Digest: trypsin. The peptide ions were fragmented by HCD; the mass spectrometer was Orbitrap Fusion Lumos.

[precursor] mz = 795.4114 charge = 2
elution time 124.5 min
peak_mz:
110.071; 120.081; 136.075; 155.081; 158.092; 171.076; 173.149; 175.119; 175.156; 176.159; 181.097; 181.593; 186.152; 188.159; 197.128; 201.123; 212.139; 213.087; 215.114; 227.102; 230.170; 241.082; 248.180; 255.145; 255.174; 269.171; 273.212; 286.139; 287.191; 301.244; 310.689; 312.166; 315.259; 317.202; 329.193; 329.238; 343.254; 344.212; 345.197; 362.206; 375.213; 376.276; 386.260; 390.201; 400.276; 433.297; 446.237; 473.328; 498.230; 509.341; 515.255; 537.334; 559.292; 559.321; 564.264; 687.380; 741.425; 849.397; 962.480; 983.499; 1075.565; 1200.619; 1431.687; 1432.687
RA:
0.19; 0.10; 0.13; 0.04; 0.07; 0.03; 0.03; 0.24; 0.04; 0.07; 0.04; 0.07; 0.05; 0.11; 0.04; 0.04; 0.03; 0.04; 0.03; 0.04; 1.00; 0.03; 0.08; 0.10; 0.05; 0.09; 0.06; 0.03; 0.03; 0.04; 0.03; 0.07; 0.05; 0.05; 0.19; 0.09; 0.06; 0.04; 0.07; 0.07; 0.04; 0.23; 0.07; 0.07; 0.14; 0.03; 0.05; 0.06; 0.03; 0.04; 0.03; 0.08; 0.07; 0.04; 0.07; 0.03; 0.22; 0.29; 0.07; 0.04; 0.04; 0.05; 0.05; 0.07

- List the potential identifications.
  (+229.16)-C(+57.02)SSLGDLLGEGPR
How sure: 99%
Competing matches: none found

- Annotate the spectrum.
  175.119: y1
329.193: y3
515.255: y5
741.425: y7
1200.619: y12
390.201: b1
564.264: b3
849.397: b6
962.480: b7
1075.565: b8
158.092: y1-NH3
255.145: y2-NH3
312.166: y3-NH3
498.230: y5-NH3
362.206: a1
286.139: LGD internal
230.170: cleaved tag

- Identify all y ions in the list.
  y1, y3, y5, y7 and y12.